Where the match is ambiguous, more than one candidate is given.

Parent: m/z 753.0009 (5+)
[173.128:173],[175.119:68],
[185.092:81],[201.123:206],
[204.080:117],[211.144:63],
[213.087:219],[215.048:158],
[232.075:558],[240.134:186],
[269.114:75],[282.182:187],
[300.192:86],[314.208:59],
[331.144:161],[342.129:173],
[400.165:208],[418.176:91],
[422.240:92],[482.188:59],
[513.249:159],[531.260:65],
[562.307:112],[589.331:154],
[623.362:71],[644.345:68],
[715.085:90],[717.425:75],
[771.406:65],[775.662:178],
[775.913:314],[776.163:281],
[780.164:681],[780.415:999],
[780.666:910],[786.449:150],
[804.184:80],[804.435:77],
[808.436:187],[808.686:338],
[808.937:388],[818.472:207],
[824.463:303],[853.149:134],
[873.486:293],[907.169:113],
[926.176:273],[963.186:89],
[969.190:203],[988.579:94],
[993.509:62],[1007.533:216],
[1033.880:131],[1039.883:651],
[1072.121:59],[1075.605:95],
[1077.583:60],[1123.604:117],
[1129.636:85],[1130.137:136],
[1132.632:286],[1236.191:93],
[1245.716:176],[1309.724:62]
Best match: AC(cam)VSILPDEGTFNVDNIRIC(cam)KILGSGLTKSEVVR, probability 0.99
Mods: carbamidomethylation on C2 and carbamidomethylation on C20 | Chemical formula: C162H274N46O52S2 | Calculated mass: 3759.9652 Da | Mass error: +0.8 ppm | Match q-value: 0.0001 | Organism: Drosophila melanogaster | Order not fixed by the main ion series: A1-C2, N16-I22, G26-L27, S30-V33
Peaks accounted for:
173.128  internal SI-CO
175.119  y1+
185.092  internal PD-CO
201.123  internal SI
204.080  a2+
211.144  internal LP
213.087  internal PD
232.075  b2+
282.182  internal VSI-H2O
300.192  internal VSI
314.208  internal SIL
331.144  b3+
342.129  internal PDE
400.165  b4-H2O+
418.176  b4+
513.249  b5-H2O+
531.260  b5+
589.331  y5+
623.362  y12++
644.345  b6+
715.085  y19+++
717.425  y6+
786.449  y21+++
818.472  y7+
824.463  y22+++
873.486  y23+++
907.169  y24+++
926.176  y25+++
969.190  y26+++
988.579  y9+
1007.533  y27+++
1039.883  y28+++
1072.121  y19++
1075.605  y10+
1077.583  y29+++
1129.636  y20++
1130.137  y20++ isotope
1132.632  y11+
1236.191  y22++
1245.716  y12+
1309.724  y23++

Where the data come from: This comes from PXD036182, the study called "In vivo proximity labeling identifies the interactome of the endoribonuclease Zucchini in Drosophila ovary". Species of origin: Drosophila melanogaster. Experimental condition: material: ovary; genotype: transgenic Zucchini-TurboID; treatment: bait: Zucchini-TurboID; extract: streptavidin-enriched biotinylated peptides. Protease for the digest: trypsin. Acquisition: HCD on Orbitrap Eclipse.